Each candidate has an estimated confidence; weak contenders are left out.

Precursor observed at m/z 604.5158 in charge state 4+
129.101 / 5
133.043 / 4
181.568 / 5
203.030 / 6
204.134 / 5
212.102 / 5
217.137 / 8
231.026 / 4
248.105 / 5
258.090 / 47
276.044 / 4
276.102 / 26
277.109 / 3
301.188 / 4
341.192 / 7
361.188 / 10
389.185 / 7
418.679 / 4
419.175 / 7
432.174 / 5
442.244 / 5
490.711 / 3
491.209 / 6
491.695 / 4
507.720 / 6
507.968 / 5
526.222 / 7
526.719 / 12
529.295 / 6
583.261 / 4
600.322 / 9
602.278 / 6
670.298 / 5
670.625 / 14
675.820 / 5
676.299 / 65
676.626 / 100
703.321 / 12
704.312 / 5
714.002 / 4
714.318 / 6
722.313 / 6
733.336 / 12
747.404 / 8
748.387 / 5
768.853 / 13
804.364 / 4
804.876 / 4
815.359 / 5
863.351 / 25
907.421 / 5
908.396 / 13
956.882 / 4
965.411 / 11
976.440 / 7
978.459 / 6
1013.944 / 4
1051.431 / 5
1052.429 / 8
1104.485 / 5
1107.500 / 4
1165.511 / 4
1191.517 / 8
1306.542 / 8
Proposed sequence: GSMIPNGESVHDSGAIC[Carbamidomethyl]TC[Carbamidomethyl]THGK (99%)
Calculated monoisotopic mass: 2414.0413 Da | Error: -3.0 ppm | Explained intensity: 50% | Backbone bonds with an ion: 16 of 22 | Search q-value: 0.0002 | Taxon: Homo sapiens
Peak labels:
* 204.134 = y2
* 341.192 = y3
* 442.244 = y4
* 602.278 = y5
* 703.321 = y6
* 863.351 = y7
* 432.174 = y7++
* 976.440 = y8
* 1104.485 = y10
* 1191.517 = y11
* 1306.542 = y12
* 722.313 = y13++
* 815.359 = y15++
* 908.396 = y17++
* 965.411 = y18++
* 1013.944 = y19++
* 676.299 = y19+++
* 714.002 = y20+++
* 276.102 = b3
* 389.185 = b4
* 129.101 = y1-H2O
* 956.882 = y18-NH3++
* 258.090 = b3-H2O
* 583.261 = b6-NH3
* 248.105 = a3
* 361.188 = a4
* 212.102 = internal PN
* 133.043 = imm. C(cam)

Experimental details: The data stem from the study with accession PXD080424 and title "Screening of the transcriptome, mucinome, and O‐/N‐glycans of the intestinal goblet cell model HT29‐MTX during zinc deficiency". The origin of the sample is Homo sapiens. enzyme=trypsin. Tandem mass spectra were obtained on Orbitrap Eclipse by means of HCD fragmentation.